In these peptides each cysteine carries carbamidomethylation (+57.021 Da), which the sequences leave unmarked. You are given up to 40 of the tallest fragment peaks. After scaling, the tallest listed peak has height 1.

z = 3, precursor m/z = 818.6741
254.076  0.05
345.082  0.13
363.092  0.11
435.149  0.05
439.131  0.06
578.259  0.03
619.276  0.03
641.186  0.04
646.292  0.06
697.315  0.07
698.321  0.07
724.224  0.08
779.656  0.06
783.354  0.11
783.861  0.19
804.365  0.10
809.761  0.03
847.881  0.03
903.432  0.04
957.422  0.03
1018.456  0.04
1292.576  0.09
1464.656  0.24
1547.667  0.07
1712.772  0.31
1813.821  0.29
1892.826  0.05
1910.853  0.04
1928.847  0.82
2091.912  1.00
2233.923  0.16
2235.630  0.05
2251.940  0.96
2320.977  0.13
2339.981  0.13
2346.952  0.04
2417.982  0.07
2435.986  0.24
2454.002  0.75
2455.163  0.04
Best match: DSCYDTFTATHHDVGQEWER (secure)
Modifications: only the fixed ones | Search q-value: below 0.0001 | Stretches of unproven order: D1-S2, G15-Q16, E17-R20
Fragment assignments: 2091.912 y17, 2251.940 y18, 1928.847 y16, 2454.002 precursor, 1712.772 y14, 1813.821 y15, 1464.656 y12, 783.861 y13^2 isotope, 2233.923 y18-H2O, 345.082 b3-H2O, 2320.977 y19-H2O, 783.354 y13^2, 363.092 b3, 804.365 y6, 1292.576 y10, 724.224 b6-H2O, 697.315 y11^2, 903.432 y7, 1018.456 y8, 641.186 b5, 1910.853 y16-H2O, 619.276 y4, 847.881 y14-H2O^2, 578.259 y9^2

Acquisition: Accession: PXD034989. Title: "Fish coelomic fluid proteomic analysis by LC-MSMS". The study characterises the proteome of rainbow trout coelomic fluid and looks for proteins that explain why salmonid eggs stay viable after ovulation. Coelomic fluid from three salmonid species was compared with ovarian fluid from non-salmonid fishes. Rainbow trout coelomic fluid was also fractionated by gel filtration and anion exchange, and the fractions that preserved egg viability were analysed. The protease used was trypsin. The mass spectrometer was timsTOF Pro.